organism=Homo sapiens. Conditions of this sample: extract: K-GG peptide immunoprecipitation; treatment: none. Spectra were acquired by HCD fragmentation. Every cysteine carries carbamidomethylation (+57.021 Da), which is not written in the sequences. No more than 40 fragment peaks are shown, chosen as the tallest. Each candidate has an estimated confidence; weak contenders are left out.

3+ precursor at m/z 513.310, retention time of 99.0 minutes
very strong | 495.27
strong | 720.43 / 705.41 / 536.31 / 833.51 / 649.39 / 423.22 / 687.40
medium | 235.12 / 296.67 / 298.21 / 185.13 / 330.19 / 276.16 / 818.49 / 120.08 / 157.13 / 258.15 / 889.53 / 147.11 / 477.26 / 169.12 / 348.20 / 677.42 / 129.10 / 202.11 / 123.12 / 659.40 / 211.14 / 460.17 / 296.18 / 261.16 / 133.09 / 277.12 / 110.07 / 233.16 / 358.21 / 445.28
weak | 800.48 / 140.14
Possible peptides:
1. HPLFPLLALIFEK | 50%
2. HPLFPLLALLFEK | 50%
Precursor neutral mass: 1536.908 Da
Peak labels for the first candidate: 110.07 (immonium H) | 120.08 (immonium F) | 129.10 (y1-H2O) | 147.11 (y1) | 157.13 (internal LA-CO) | 185.13 (internal LA) | 211.14 (internal PL) | 233.16 (internal LF-CO) | 235.12 (b2) | 258.15 (y2-H2O) | 261.16 (internal LF) | 276.16 (y2) | 277.12 (internal FE) | 296.67 (b5(2+)) | 298.21 (internal LLA) | 330.19 (b3-H2O) | 348.20 (b3) | 358.21 (internal PLF) | 423.22 (y3) | 445.28 (internal ALIF) | 477.26 (b4-H2O) | 495.27 (b4) | 536.31 (y4) | 649.39 (y5) | 677.42 (a6) | 687.40 (b6-H2O) | 705.41 (b6) | 720.43 (y6) | 800.48 (b7-H2O) | 818.49 (b7) | 833.51 (y7) | 889.53 (b8)